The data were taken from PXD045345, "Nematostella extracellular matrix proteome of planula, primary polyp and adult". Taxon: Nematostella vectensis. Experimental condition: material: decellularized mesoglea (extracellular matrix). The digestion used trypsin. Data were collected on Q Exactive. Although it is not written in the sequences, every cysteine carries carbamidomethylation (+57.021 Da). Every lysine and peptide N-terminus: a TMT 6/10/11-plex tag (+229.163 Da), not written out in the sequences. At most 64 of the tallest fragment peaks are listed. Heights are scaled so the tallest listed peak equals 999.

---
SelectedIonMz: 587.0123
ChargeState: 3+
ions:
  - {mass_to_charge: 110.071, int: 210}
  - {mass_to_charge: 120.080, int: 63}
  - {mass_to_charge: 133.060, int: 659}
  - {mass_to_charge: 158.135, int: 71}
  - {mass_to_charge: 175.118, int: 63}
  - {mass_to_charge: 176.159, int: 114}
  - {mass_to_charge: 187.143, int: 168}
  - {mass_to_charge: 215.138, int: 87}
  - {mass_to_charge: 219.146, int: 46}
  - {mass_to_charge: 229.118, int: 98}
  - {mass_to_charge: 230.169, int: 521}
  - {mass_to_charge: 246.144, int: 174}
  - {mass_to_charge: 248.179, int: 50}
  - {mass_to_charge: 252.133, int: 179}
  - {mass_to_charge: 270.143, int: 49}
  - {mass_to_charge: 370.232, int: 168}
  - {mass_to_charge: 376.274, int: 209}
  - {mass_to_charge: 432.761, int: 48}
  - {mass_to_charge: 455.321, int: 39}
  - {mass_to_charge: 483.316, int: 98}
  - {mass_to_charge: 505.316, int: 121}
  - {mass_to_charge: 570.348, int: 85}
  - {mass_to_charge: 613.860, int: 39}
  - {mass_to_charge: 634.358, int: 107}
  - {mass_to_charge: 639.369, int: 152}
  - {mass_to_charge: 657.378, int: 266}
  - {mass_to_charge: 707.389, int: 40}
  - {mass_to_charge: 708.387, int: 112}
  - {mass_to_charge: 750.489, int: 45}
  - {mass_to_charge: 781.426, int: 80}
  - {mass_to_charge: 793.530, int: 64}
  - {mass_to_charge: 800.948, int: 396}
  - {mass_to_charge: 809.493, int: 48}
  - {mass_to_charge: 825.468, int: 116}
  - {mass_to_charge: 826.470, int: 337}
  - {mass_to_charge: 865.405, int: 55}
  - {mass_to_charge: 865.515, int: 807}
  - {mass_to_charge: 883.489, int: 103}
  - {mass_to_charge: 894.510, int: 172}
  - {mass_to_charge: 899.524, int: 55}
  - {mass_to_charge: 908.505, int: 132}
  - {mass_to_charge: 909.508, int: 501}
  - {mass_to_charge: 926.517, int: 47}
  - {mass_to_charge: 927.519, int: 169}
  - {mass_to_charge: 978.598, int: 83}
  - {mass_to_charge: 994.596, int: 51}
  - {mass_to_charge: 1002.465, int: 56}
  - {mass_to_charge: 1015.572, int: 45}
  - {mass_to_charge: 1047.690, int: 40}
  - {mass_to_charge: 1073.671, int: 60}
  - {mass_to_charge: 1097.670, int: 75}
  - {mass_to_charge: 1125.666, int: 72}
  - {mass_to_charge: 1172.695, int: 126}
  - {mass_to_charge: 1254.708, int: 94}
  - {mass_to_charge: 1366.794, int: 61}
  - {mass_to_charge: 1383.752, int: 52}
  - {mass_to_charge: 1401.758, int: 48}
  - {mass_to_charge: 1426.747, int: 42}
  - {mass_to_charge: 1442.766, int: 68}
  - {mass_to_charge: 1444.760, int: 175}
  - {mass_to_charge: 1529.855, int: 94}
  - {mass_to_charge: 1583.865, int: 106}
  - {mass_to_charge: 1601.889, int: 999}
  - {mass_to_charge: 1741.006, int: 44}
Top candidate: YKDLFEEK
How sure: 0.99
Molecular formula: C74[13C]12H134N13[15N]3O22; Calculated monoisotopic mass: 1758.0172 Da; Share of listed intensity explained: 27%; Bond coverage: 7 of 7; Organism: Nematostella vectensis; Measured neutral mass: 1758.015 Da; Order not shown by the fragments: none
Interpreted peaks: 865.515 [b3+]; 230.169 [cleaved tag]; 376.274 [y1+]; 894.510 [y5+]; 505.316 [y2+]; 634.358 [y3+]; 1254.708 [b6+]; 978.598 [b4+]; 781.426 [y4+]; 1097.670 [a5+]; 1125.666 [b5+]; 120.080 [immonium F]; 1366.794 [y7+]; 1383.752 [b7+]; 750.489 [b2+]